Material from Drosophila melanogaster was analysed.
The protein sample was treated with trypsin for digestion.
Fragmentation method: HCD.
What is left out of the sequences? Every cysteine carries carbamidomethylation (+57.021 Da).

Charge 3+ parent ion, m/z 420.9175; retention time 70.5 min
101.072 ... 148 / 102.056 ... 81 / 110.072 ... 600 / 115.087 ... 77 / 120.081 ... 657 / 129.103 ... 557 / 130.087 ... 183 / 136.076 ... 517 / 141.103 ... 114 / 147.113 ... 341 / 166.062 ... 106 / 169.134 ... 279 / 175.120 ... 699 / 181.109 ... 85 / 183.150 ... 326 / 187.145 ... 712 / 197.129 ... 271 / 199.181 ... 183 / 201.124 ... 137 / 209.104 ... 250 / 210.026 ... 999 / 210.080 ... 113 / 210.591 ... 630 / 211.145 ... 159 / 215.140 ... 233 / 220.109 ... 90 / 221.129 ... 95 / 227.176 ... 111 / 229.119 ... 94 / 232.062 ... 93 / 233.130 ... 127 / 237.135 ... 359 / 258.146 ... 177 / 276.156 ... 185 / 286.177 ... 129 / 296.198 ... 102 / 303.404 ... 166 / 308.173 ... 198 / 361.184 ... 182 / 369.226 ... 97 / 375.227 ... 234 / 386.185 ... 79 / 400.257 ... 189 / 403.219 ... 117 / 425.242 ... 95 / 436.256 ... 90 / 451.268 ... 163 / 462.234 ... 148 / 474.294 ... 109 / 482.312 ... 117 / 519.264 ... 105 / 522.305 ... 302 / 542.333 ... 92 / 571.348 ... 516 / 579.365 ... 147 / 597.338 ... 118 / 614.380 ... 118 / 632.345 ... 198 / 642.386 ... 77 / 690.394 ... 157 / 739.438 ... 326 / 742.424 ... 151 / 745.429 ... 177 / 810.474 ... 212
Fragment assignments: 147.113 y1 +K, 276.156 y2 +E, 375.227 y3 +V, 474.294 y4 +V, 571.348 y5 +P, 286.177 y5^2, 642.386 y6 +A, 739.438 y7 +P, 810.474 y8 +A, 215.140 b2 +TL, 451.268 b4 +VH, 522.305 b5 +A, 690.394 b7 +PA, 129.103 y1-H2O, 130.087 y1-NH3, 258.146 y2-H2O, 197.129 b2-H2O, 296.198 b3-H2O, 187.145 a2, 308.173 int(VHA), 425.242 int(PVVE), 102.056 imm. E, 110.072 imm. H
Ranking:
* TLVHAPAPVVEK | very high, 99%
Calculated monoisotopic mass: 1259.7238 Da; Precursor mass error: +5.5 ppm; Matched intensity: 41%; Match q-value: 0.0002; Protein: MIP24391p (Dmel\CG8541, Q9VS76); Position in protein: 101-112; Species: Drosophila melanogaster